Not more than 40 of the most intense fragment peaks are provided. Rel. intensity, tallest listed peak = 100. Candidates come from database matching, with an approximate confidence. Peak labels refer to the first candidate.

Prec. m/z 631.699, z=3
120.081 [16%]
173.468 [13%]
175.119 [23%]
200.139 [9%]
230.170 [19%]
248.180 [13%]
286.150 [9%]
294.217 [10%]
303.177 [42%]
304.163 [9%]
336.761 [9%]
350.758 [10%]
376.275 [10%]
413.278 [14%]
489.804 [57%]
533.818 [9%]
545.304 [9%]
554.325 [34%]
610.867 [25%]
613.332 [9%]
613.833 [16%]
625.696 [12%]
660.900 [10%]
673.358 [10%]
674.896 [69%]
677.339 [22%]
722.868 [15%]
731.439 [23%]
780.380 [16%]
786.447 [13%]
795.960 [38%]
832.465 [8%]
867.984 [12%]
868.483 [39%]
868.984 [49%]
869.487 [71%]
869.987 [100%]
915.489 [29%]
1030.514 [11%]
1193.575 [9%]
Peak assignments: 175.119 y1 | 303.177 y2 | 545.304 y4 | 673.358 y5 | 786.447 y6 | 915.489 y7 | 1030.514 y8 | 1193.575 y9 | 294.217 b1^2 | 350.758 b2^2 | 489.804 b4^2 | 554.325 b5^2 | 610.867 b6^2 | 674.896 b7^2 | 731.439 b8^2 | 795.960 b9^2 | 286.150 y2-NH3 | 625.696 precursor-H2O^3 | 230.170 tag ion
Candidate: [+229.1629]-K[+229.1629]LYDELQLEQR [secure]
PTMs: a TMT 6/10/11-plex tag on the N-terminus and a TMT 6/10/11-plex tag on K1
Calculated mass: 1892.0773 Da
Matched intensity: 49%
Bonds covered: 10 of 10
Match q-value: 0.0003
Residues the ladder does not order: none

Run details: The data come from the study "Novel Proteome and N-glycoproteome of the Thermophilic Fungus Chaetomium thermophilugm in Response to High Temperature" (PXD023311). organism=Thermochaetoides thermophila. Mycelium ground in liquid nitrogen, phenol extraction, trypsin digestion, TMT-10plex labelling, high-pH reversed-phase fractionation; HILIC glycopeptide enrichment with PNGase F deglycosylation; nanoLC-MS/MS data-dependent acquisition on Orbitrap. Sample details: strain: CGMCC 3.17990; material: mycelium; medium: CCM medium; time: 3 days growth; temperature: 30, 50 and 55 °C mixed in one TMT set; fraction: 1. For digestion, trypsin was used. Instrument: Q Exactive Plus; fragmentation: HCD.